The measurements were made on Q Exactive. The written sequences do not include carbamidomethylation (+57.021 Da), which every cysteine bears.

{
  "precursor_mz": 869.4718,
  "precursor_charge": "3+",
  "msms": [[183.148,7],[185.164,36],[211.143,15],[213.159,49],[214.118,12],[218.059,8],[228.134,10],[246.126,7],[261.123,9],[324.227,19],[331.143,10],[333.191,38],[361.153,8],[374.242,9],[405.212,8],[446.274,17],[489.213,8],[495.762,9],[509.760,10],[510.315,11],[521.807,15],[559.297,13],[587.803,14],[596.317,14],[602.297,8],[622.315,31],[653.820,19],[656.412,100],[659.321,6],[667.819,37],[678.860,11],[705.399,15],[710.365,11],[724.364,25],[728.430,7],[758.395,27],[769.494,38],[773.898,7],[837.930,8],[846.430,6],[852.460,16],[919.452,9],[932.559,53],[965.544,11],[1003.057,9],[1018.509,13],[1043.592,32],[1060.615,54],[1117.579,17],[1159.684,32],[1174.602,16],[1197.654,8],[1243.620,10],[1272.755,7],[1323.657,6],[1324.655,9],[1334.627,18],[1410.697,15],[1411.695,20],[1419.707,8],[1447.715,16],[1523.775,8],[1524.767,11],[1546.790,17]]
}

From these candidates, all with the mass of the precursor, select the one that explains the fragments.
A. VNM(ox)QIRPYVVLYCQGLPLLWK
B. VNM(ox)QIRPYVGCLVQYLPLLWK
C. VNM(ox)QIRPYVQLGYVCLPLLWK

Answer: B, VNM(ox)QIRPYVGCLVQYLPLLWK.

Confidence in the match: 0.99
Peaks accounted for:
  183.148 internal LP-CO
  185.164 internal LV-CO
  211.143 internal LP
  213.159 internal LV
  214.118 b2
  218.059 internal GC
  228.134 internal VQ
  261.123 internal PY
  324.227 internal LPL
  331.143 internal GCL
  333.191 y2
  361.153 b3
  405.212 internal QYL
  446.274 y3
  489.213 b4
  509.760 b8++
  559.297 b9++
  587.803 b10++
  602.297 b5
  656.412 y5
  667.819 b11++
  724.364 b12++
  758.395 b6
  769.494 y6
  773.898 b13++
  837.930 b14++
  919.452 b15++
  932.559 y7
  1003.057 y16++
  1018.509 b8
  1043.592 y8-NH3
  1060.615 y8
  1117.579 b9
  1159.684 y9
  1174.602 b10
  1272.755 y10
  1334.627 b11
  1419.707 a12
  1447.715 b12
  1546.790 b13